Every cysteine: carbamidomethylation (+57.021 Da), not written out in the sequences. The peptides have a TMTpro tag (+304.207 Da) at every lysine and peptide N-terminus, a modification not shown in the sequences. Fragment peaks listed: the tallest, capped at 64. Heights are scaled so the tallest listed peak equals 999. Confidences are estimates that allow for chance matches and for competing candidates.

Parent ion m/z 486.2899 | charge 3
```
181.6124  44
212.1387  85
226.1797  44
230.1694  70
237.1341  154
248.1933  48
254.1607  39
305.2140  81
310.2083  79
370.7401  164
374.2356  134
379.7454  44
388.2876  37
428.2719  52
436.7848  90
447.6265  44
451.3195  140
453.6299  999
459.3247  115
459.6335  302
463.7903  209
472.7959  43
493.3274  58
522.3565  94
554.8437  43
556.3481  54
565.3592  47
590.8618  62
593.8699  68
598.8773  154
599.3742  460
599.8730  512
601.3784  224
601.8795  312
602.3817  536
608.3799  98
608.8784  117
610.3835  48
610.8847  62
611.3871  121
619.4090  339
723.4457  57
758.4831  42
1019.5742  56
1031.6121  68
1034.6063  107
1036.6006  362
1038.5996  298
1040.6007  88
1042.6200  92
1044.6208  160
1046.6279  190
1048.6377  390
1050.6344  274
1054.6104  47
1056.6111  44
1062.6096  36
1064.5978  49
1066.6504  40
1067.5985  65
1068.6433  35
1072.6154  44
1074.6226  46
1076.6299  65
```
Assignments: 305.21 cleaved tag, 310.21 y3²⁺, 370.74 b4-H3PO4²⁺, 379.75 y4-NH3²⁺, 428.27 y5-NH3²⁺, 436.78 y5²⁺, 451.32 y1, 453.63 precursor-H3PO4³⁺, 493.33 y6²⁺, 522.36 y2, 602.38 y3-NH3, 619.41 y3, 758.48 y4-NH3
Assignment: S[Phospho]LPRPAK
Match probability: 99%
Modifications: phosphorylation on S1 | Calculated monoisotopic mass: 1455.8460 Da | Error: +1.3 ppm | Explained intensity: 30% | Backbone bonds with an ion: 5 of 6 | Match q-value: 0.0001 | From protein: Neuron navigator 1 (NAV1, Q8NEY1) | Organism: Homo sapiens

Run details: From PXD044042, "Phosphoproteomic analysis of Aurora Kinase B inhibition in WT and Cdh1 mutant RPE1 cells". Sample origin: Homo sapiens. Recorded for this sample: strain: RPE1; material: cells; tmt mix: wild type and Cdh1 mutant, barasertib and untreated. The proteins were cleaved with trypsin. Instrument: Orbitrap Eclipse, HCD.